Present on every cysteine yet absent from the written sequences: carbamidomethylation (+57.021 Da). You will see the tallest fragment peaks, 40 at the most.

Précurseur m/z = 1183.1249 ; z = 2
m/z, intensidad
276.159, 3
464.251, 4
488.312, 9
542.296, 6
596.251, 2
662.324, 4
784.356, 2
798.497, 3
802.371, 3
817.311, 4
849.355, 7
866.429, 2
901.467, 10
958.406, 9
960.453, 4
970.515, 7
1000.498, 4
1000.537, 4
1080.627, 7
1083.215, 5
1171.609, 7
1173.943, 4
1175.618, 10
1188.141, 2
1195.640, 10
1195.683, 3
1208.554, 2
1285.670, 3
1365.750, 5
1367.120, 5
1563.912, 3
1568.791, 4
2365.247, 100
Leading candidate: EALLGGCTVVAVDPNAPNVLVTR
Posterior probability: 90%
Formula: C102H173N29O33S
Precursor mass error: -5.0 ppm
Share of listed intensity explained: 58%
Cleavages seen: 6 of 22
Measured neutral mass: 2364.235 Da
Ions assigned:
488.31 → y4
784.36 → b8-H2O
798.50 → y7
802.37 → b8
1000.50 → b10
1080.63 → y10
1195.64 → y11
1285.67 → b13
1365.75 → y13
1563.91 → y15
2365.25 → precursor

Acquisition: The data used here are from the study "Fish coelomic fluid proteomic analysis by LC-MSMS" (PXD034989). The peptides result from digestion with trypsin. The instrument in this experiment was timsTOF Pro.